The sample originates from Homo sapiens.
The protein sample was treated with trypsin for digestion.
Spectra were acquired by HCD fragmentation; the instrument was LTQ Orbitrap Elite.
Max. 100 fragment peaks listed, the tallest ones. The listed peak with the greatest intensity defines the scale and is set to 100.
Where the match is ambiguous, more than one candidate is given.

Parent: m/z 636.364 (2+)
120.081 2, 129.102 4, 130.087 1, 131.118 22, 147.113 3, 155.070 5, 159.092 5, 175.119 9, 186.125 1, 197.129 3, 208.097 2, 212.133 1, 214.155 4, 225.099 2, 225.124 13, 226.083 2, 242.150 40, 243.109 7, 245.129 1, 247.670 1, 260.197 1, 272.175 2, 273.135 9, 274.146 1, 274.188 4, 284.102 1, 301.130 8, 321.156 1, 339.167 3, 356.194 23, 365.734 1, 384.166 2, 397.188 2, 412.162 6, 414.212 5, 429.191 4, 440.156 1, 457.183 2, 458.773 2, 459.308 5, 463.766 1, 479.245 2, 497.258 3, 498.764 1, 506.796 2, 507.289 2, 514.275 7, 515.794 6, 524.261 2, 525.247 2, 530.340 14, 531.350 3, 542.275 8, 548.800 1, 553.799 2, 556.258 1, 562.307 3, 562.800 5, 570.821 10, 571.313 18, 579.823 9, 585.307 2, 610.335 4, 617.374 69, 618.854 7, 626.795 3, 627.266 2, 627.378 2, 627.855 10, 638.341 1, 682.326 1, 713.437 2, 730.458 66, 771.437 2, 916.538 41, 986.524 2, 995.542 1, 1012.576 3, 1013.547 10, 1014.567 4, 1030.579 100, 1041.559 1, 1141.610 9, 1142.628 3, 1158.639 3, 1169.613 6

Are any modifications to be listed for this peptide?
Yes, as follows: carbamidomethylation on K8.

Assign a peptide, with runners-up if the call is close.
1. IQNWLSAK[+57.0215]VR (strong)

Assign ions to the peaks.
[(159.092, "imm W"), (175.119, "y1"), (214.155, "a2"), (225.124, "b2-NH3"), (242.150, "b2"), (243.109, "internal QN"), (273.135, "internal NW-CO"), (274.188, "y2"), (301.130, "internal NW"), (339.167, "b3-NH3"), (356.194, "b3"), (365.734, "y6++"), (414.212, "internal NWL"), (429.191, "internal QNW"), (458.773, "y7++"), (459.308, "y3"), (514.275, "a4"), (515.794, "y8++"), (524.261, "b4-H2O"), (525.247, "b4-NH3"), (530.340, "y4"), (542.275, "b4"), (570.821, "y9-H2O++"), (571.313, "y9-NH3++"), (579.823, "y9++"), (617.374, "y5"), (627.855, "parent-NH3++"), (713.437, "y6-NH3"), (730.458, "y6"), (916.538, "y7"), (1012.576, "y8-H2O"), (1013.547, "y8-NH3"), (1030.579, "y8"), (1141.610, "y9-NH3"), (1158.639, "y9")]

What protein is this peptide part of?
Cyclic GMP-AMP synthase (CGAS, Q8N884), residues 340 to 349.